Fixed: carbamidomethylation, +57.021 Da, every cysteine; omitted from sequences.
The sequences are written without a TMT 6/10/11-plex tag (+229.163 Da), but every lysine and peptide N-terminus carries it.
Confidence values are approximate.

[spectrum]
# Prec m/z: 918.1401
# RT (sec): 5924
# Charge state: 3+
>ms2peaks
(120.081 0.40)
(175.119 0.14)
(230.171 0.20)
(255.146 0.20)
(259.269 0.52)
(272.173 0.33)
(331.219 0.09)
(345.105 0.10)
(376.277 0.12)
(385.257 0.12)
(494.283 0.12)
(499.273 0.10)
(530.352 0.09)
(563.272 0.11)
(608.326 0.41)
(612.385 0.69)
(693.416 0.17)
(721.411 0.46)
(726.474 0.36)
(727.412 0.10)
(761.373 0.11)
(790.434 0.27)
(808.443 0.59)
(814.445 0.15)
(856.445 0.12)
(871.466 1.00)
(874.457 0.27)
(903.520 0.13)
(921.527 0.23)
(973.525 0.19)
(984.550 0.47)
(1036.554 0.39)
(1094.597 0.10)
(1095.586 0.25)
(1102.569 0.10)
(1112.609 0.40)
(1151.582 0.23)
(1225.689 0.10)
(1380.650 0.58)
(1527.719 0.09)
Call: TYNLSLDN(+0.98)GGDFIQIGSDGGLLPR
How sure: almost certain
PTMs: deamidation on N8
Theoretical neutral mass: 2751.3918 Da
Precursor mass error: +2.4 ppm
Bonds covered: 19 of 23
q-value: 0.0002
From protein: Laccase (cotA, P07788)
Position in protein: 262-285
Species: Bacillus subtilis
Measured neutral mass: 2751.398 Da
Stretches of unproven order: G9-D11, G19-L21
Matched peaks: 120.081 is Imm-F, 175.119 is y1, 230.171 is tag ion, 255.146 is y2-NH3, 272.173 is y2, 331.219 is b1, 345.105 is internal DN(+0.98)GG, 385.257 is y3, 494.283 is b2, 608.326 is b3, 612.385 is y6, 693.416 is a4, 721.411 is b4, 727.412 is y7, 790.434 is b5-H2O, 808.443 is b5, 814.445 is y8, 871.466 is y9, 903.520 is b6-H2O, 921.527 is b6, 984.550 is y10, 1036.554 is b7, 1094.597 is y11-H2O, 1095.586 is y11-NH3, 1112.609 is y11, 1151.582 is b8, 1225.689 is y12, 1380.650 is b11, 1527.719 is b12

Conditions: Sample origin: Bacillus subtilis PY79. Recorded for this sample: strain: PY79; material: mature spores; extract: high pH reversed-phase peptide fraction; fraction: 3. The sample was digested using trypsin. Measured on Orbitrap Fusion.